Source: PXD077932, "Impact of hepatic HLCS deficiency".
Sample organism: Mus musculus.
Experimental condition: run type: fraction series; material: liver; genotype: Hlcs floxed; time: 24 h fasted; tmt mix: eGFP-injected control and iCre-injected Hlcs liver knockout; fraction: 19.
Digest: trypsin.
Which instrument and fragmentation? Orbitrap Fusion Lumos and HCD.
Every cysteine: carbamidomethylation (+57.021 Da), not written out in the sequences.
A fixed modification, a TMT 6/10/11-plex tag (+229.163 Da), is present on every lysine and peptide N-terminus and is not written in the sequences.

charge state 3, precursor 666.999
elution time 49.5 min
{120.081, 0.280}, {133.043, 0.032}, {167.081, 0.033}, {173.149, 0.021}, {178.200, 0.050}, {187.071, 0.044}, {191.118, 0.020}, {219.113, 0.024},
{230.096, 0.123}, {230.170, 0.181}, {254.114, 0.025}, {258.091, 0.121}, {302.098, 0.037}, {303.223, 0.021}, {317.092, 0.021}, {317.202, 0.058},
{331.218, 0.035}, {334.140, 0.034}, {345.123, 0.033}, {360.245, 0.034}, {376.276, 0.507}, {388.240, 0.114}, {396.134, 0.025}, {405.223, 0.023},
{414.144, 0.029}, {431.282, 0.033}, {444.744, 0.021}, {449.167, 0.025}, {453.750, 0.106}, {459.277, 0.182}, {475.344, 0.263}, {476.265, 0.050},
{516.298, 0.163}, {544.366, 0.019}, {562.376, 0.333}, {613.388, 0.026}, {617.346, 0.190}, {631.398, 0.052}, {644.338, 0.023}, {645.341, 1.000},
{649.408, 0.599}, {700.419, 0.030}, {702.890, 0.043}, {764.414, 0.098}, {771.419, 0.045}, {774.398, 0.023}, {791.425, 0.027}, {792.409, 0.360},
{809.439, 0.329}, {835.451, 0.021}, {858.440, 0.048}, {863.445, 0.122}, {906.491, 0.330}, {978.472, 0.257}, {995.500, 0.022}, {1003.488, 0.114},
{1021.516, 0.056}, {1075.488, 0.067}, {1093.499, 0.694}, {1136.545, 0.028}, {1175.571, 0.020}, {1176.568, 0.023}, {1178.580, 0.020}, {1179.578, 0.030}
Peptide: SAAGEFADDPCSSVK
Chance of being right: 99%
Could also be: n/a
Intensity explained: 90% | Bond coverage: 14 of 14 | Measured neutral mass: 1997.975 Da | Residues whose order the peaks leave open: none
What each peak is: Imm-F 120.081, Imm-C(cam) 133.043, internal GE 187.071, internal FA-CO 191.118, internal FA 219.113, internal PC-CO 230.096, tag ion 230.170, internal PC 258.091, internal ADD 302.098, b1+ 317.202, internal GEF 334.140, internal PCS 345.123, a2+ 360.245, y1+ 376.276, b2+ 388.240, y5++ 405.223, a3+ 431.282, y6-H2O++ 444.744, internal FADD 449.167, y6++ 453.750, b3+ 459.277, y2+ 475.344, b4+ 516.298, y3-H2O+ 544.366, y3+ 562.376, a5+ 617.346, y4-H2O+ 631.398, b5+ 645.341, y4+ 649.408, a6+ 764.414, b6-H2O+ 774.398, y5-H2O+ 791.425, b6+ 792.409, y5+ 809.439, a7+ 835.451, b7+ 863.445, y6+ 906.491, b8+ 978.472, y7+ 1021.516, b9-H2O+ 1075.488, b9+ 1093.499, y8+ 1136.545